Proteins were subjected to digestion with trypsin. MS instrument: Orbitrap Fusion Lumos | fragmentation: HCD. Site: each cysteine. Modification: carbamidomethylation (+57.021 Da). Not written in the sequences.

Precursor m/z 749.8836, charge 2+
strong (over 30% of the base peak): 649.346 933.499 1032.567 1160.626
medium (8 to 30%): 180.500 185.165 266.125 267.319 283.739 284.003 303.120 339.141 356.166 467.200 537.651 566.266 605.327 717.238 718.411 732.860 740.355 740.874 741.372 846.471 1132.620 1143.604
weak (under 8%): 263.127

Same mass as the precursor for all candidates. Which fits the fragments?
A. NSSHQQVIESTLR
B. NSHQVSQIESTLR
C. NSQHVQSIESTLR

(B)
The b and y ions that match come to 3 for A, 10 for B and 7 for C.

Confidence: confident, 99%
Fragment ions: y9 (1032.567), y10 (1160.626), y8 (933.499), y11^2 (649.346), b4 (467.200), b3 (339.141), precursor-17^2 (741.372), internal HQ (266.125), b5 (566.266), precursor-18^2 (740.874), y5 (605.327), y6 (718.411), y10-17 (1143.604), y7 (846.471)